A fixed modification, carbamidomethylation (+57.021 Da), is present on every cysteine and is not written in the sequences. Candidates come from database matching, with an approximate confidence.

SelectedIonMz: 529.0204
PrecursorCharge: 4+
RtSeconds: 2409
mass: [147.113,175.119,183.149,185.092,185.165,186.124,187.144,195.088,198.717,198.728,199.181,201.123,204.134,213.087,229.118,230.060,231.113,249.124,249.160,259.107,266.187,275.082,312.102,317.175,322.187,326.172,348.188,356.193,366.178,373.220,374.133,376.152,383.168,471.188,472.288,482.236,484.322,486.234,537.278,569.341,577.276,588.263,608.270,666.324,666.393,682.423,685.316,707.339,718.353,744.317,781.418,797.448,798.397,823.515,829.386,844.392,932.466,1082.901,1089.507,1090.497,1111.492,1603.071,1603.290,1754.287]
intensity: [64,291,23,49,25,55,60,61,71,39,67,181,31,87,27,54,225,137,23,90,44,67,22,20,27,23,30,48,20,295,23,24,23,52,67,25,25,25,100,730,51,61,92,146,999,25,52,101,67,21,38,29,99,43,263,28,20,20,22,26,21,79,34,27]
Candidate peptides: {"NETKDPILLSGTHVMEGSGK": "90%"}
Mods: none; Intensity explained: 11%; Backbone bonds with an ion: 10 of 19; Precursor neutral mass: 2112.052 Da; Stretches of unproven order: N1-D5, S10-T12, M15-E16, G17-S18
Assignments:
147.113  y(1)
186.124  y(2)-18
204.134  y(2)
348.188  y(4)
588.263  b(5)
608.270  y(6)
685.316  b(6)
707.339  y(7)
798.397  b(7)
844.392  y(8)
1089.507  y(11)

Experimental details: Organism(s): Schistosoma mansoni. The study maps the proteins of the esophagus and gut of adult Schistosoma mansoni to find vaccine candidates targeted by protective immunity. Dissected esophageal fragments and male heads were compared by shotgun proteomics with the posterior third of the male body, used as a reference proteome for relative quantification. Conditions of this sample: material: esophageal fragment; time: adult, 45 days after mouse infection. Protease for the digest: trypsin.